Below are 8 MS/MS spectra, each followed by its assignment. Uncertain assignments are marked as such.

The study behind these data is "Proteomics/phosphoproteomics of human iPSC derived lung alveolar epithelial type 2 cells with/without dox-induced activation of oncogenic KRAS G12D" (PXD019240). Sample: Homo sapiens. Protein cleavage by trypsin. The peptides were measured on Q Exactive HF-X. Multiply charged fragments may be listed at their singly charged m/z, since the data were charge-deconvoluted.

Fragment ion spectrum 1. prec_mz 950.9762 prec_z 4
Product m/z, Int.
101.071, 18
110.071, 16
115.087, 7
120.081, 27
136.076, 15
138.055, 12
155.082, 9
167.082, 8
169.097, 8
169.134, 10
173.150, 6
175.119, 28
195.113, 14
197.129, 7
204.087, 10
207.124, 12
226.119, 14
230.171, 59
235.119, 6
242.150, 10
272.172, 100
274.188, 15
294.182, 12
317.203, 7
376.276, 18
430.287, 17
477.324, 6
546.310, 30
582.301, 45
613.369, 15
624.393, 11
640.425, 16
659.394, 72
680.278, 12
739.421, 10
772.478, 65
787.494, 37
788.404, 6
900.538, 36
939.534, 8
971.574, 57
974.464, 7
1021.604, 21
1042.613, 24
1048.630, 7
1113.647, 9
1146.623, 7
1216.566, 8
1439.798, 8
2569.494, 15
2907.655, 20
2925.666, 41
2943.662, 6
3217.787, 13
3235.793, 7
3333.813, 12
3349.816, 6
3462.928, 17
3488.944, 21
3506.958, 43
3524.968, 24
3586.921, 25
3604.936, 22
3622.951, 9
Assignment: (tmt)-STQLLQAAAAEASLNK(tmt)SK(tmt)S(ph)ATTT(ph)PSGS(ph)PR [15%] / (tmt)-STQLLQAAAAEAS(ph)LNK(tmt)SK(tmt)SATTT(ph)PSGS(ph)PR [10%] / (tmt)-STQLLQAAAAEASLNK(tmt)S(ph)K(tmt)SATTT(ph)PSGS(ph)PR [10%] / (tmt)-STQLLQAAAAEASLNK(tmt)SK(tmt)SATT(ph)T(ph)PSGS(ph)PR [10%] / another sequence or form [55%]
Neutral mass: 3799.876 Da
Ions assigned under the best match:
272.172  y2
659.394  b4
772.478  b5
230.171  cleaved tag
971.574  b7
582.301  y6-H3PO4
900.538  b6
546.310  b3
175.119  y1
1042.613  b8
101.071  imm Q
2569.494  b19-H3PO4
680.278  y6
1113.647  b9
317.203  b1

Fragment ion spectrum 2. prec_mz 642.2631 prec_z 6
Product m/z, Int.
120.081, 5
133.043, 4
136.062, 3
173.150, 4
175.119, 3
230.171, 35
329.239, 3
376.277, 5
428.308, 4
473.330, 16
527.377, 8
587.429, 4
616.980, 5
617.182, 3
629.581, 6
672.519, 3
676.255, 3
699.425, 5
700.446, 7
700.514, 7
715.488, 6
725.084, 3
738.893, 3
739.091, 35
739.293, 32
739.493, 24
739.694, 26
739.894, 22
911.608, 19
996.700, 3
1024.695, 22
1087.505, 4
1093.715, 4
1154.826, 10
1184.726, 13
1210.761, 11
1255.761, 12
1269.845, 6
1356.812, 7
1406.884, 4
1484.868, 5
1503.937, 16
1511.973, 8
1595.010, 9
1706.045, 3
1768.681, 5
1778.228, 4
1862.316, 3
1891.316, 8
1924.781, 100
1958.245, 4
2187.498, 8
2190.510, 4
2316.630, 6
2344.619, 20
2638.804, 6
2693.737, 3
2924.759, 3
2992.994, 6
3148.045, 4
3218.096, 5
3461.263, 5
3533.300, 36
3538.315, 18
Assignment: (tmt)-K(tmt)LPK(tmt)PPAK(tmt)LPK(tmt)PPVGPK(tmt)PEPK(tmt) at M+1 [99%]
Modifications: a TMT 6/10/11-plex tag on the N-terminus, a TMT 6/10/11-plex tag on K1, a TMT 6/10/11-plex tag on K4, a TMT 6/10/11-plex tag on K8, a TMT 6/10/11-plex tag on K11, a TMT 6/10/11-plex tag on K17 and a TMT 6/10/11-plex tag on K21 | Matched intensity: 22% | Species: Homo sapiens | Neutral mass: 3847.535 Da (M+1 peak)
Ions assigned:
230.171  cleaved tag
2344.619  b11
473.330  y2
1503.937  y10
1210.761  y7
1154.826  b4
700.514  b2
2316.630  a11
699.425  y4
376.277  y1
1406.884  y9
587.429  b1
1958.245  y12
3148.045  y19
2693.737  y17
672.519  a2

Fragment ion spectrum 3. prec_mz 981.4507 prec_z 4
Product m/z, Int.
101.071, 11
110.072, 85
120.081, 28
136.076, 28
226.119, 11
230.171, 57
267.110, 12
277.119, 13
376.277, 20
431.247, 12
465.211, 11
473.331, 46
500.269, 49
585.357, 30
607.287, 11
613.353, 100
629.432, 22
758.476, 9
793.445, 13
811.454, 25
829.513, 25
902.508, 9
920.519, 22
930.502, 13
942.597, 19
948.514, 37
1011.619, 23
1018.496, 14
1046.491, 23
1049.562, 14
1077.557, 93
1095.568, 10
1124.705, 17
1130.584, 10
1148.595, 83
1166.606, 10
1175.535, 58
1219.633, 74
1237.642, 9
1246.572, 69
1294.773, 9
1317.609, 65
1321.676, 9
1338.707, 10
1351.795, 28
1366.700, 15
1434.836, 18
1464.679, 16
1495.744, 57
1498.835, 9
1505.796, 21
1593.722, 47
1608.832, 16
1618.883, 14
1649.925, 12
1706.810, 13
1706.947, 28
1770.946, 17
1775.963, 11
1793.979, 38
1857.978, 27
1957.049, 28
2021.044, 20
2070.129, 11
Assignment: (tmt)-SNS(ph)IPTHEAAFELYSGS(ph)QM(ox)GSTLS(ph)LAERPK(tmt) [25%] / (tmt)-SNS(ph)IPTHEAAFELYS(ph)GSQM(ox)GSTLS(ph)LAERPK(tmt) [25%] / (tmt)-SNS(ph)IPTHEAAFELYSGSQM(ox)GS(ph)TLS(ph)LAERPK(tmt) [25%] / (tmt)-SNS(ph)IPTHEAAFELYSGSQM(ox)GST(ph)LS(ph)LAERPK(tmt) [10%] / another sequence or form [15%]
Species: Homo sapiens | Neutral mass: 3921.774 Da
Ions assigned under the best match:
613.353  b4-H3PO4
1077.557  b8-H3PO4
110.072  imm H
1148.595  b9-H3PO4
1219.633  b10-H3PO4
1246.572  b9
1317.609  b10
1175.535  b8
1495.744  b12-H3PO4
230.171  cleaved tag
500.269  b3-H3PO4
1593.722  b12
473.331  y2
948.514  b7-H3PO4
136.076  imm Y
120.081  imm F
811.454  b6-H3PO4
829.513  y5
1011.619  y7-H3PO4
1046.491  b7
629.432  y3
376.277  y1
942.597  y6
1124.705  y8-H3PO4
1608.832  b13-H3PO4
1464.679  b11
1366.700  b11-H3PO4
1018.496  a7
277.119  int FE
1706.810  b13
431.247  b2
267.110  int HE
465.211  int PTHE
101.071  imm Q
607.287  int PTHEAA
758.476  y4

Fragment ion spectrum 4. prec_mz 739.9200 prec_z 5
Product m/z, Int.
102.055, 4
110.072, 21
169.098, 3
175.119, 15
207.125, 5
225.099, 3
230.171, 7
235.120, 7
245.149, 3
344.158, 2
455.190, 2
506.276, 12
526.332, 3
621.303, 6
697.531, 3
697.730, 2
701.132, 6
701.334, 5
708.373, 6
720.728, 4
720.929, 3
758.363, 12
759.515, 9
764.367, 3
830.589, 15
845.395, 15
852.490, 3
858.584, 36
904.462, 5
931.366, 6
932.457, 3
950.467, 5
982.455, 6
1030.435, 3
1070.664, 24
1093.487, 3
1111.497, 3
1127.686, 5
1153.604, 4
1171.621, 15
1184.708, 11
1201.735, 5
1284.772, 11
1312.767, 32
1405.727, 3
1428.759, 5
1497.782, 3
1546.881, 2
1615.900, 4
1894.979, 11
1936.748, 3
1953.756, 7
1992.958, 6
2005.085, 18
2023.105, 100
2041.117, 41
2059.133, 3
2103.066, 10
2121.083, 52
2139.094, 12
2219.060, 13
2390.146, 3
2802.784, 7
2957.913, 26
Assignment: (tmt)-AK(tmt)TVPN(deam)GGQPHS(ph)EDDS(ph)SEEEHSHDSMIR [90%]
Modifications: a TMT 6/10/11-plex tag on the N-terminus, a TMT 6/10/11-plex tag on K2, deamidation on N6, phosphorylation on S12 and phosphorylation on S16 | Matched intensity: 37% | Species: Homo sapiens | Neutral mass: 3694.564 Da
Ions assigned:
858.584  b4
1312.767  b9
1070.664  b6
110.072  imm H
830.589  a4
175.119  y1
845.395  y7
758.363  y6
506.276  y4
1184.708  b8
1284.772  a9
759.515  b3
230.171  cleaved tag
621.303  y5
982.455  y8
1127.686  b7
102.055  imm E
1615.900  b12-H3PO4
1093.487  y9-H2O
1111.497  y9
1546.881  b11
455.190  int PN(deam)GGQ

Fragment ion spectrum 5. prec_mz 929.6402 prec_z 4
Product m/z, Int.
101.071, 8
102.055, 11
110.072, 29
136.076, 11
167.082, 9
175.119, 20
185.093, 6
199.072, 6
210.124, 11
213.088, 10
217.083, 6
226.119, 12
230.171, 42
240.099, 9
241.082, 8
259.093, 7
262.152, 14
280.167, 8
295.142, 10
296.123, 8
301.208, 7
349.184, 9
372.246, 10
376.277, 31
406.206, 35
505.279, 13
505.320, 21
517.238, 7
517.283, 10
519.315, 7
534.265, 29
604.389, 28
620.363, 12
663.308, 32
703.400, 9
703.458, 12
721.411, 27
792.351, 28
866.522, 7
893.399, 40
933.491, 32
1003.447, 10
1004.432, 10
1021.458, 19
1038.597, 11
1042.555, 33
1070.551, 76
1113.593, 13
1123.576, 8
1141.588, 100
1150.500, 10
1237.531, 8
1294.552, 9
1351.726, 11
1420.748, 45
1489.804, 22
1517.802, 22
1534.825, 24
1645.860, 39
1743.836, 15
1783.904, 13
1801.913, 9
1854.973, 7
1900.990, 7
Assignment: (tmt)-AAFTTPDHAPLS(ph)PQSS(ph)VASS(ph)GSEQTEEQGSSR [20%] / (tmt)-AAFTTPDHAPLS(ph)PQSS(ph)VAS(ph)SGSEQTEEQGSSR [20%] / (tmt)-AAFTTPDHAPLS(ph)PQS(ph)S(ph)VASSGSEQTEEQGSSR [20%] / (tmt)-AAFTTPDHAPLS(ph)PQS(ph)SVASS(ph)GSEQTEEQGSSR [20%] / another sequence or form [20%]
Neutral mass: 3714.532 Da
Ions assigned under the best match:
1141.588  b9
1070.551  b8
1420.748  b12-H3PO4
230.171  cleaved tag
893.399  y8
1645.860  b14-H3PO4
406.206  y4
1042.555  a8
663.308  y6
933.491  b7
110.072  imm H
534.265  y5
792.351  y7
721.411  b5
1517.802  b13-H3PO4
175.119  y1
1021.458  y9
1743.836  b14
262.152  y2
1113.593  a9
620.363  b4
226.119  int PQ
1351.726  b11
102.055  imm E
1003.447  y9-H2O
1150.500  y10
372.246  b2
1004.432  y9-NH3
213.088  int PD
349.184  y3
703.400  b5-H2O
1294.552  y12
1237.531  y11
101.071  imm Q
1123.576  b9-H2O
241.082  int EE-H2O
519.315  b3
301.208  b1
517.238  y5-NH3
259.093  int EE
217.083  int SE
185.093  int PD-CO
199.072  int SE-H2O

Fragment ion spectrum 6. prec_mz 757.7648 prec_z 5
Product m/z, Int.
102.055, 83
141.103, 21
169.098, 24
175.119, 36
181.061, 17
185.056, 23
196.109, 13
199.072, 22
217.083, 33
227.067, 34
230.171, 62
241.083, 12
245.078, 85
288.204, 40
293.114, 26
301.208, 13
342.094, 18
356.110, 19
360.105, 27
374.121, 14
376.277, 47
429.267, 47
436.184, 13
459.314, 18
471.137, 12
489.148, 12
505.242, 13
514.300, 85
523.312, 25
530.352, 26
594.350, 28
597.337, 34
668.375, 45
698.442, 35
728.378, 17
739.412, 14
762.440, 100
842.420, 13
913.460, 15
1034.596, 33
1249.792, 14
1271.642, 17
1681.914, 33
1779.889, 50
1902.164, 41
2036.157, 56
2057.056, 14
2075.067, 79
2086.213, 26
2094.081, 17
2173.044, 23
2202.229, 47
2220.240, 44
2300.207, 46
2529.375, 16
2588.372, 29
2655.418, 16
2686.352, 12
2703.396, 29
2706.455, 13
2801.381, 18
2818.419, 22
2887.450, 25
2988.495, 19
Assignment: (tmt)-AQPSDNAPAK(tmt)GNK(tmt)S(ph)PSPPDGS(ph)PAAT(ph)PEIR [35%] / (tmt)-AQPSDNAPAK(tmt)GNK(tmt)SPS(ph)PPDGS(ph)PAAT(ph)PEIR [25%] / (tmt)-AQPSDNAPAK(tmt)GNK(tmt)S(ph)PS(ph)PPDGSPAAT(ph)PEIR [25%] / another sequence or form [15%]
Species: Homo sapiens | Neutral mass: 3783.788 Da
Ions assigned under the best match:
514.300  y4
102.055  imm E
230.171  cleaved tag
2036.157  b14-H3PO4
429.267  b2
2300.207  b16-H2O
668.375  y6-H3PO4
2220.240  b16-H3PO4
288.204  y2
175.119  y1
597.337  y5-H3PO4
728.378  b5
2529.375  b19-H3PO4
913.460  b7
739.412  y7-H3PO4
842.420  b6
301.208  b1

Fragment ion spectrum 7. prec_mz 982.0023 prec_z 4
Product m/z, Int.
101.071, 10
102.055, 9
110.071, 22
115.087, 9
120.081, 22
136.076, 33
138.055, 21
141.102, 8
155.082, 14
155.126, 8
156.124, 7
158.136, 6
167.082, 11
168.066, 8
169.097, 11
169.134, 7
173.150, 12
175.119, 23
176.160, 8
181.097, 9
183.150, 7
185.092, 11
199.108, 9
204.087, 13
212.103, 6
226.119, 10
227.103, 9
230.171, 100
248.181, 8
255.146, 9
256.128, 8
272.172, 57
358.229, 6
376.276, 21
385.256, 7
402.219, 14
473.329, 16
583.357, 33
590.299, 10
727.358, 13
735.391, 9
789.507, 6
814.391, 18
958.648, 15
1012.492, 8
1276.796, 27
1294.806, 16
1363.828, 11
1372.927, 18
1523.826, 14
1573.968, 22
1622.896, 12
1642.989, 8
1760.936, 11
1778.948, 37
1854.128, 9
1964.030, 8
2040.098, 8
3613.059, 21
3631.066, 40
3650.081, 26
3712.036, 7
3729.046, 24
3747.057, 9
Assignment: (tmt)-GDTSHSPTPGK(tmt)VSS(ph)PLS(ph)PLS(ph)PGIK(tmt)SPTIPR [55%] / (tmt)-GDTSHSPTPGK(tmt)VSS(ph)PLS(ph)PLSPGIK(tmt)S(ph)PTIPR [25%] / (tmt)-GDTSHSPTPGK(tmt)VS(ph)SPLS(ph)PLS(ph)PGIK(tmt)SPTIPR [10%]
Species: Homo sapiens | Neutral mass: 3923.980 Da
Ions assigned under the best match:
230.171  cleaved tag
272.172  y2
1778.948  b14-H3PO4
583.357  y5
1276.796  y10-H2O
175.119  y1
110.071  imm H
1573.968  y13-H3PO4
814.391  b6
1294.806  y10
402.219  b2
1523.826  b11
727.358  b5
1622.896  b12
1363.828  y11-H3PO4
590.299  b4
255.146  y2-NH3
256.128  int TPG
1012.492  b8
385.256  y3

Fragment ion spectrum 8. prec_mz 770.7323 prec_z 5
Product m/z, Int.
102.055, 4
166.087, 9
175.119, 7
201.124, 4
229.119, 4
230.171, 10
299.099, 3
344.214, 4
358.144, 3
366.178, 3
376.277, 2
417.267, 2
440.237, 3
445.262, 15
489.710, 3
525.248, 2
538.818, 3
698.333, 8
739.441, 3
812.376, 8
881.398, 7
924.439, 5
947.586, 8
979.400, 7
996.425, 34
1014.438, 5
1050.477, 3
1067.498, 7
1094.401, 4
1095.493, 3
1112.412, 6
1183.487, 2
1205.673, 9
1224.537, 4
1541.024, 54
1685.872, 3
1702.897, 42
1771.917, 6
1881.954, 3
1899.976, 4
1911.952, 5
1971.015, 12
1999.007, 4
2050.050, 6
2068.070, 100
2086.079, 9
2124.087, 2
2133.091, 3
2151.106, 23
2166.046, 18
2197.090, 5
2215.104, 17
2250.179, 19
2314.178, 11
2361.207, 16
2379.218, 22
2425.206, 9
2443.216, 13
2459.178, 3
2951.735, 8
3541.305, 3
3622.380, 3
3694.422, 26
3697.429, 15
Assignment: (tmt)-NTS(ph)S(ph)DNSDVEVM(ox)PAQS(ph)PREDEESSIQK(tmt)R [45%] / (tmt)-NTS(ph)SDNS(ph)DVEVM(ox)PAQS(ph)PREDEESSIQK(tmt)R [30%] / (tmt)-NTSS(ph)DNS(ph)DVEVM(ox)PAQS(ph)PREDEESSIQK(tmt)R [20%]
Species: Homo sapiens | Neutral mass: 3848.625 Da
Ions assigned under the best match:
2068.070  y16-H3PO4
1702.897  y12
2166.046  y16
2215.104  y17-H3PO4
445.262  b2
2443.216  y19-H3PO4
1971.015  y15-H3PO4
2314.178  y18-H3PO4
230.171  cleaved tag
1205.673  y8
947.586  y6
175.119  y1
1112.412  b8-H3PO4
1771.917  y13-H3PO4
201.124  int SI
229.119  int VE
344.214  b1
1899.976  y14-H3PO4
102.055  imm E
538.818  y7(2+)
1685.872  y12-NH3
417.267  a2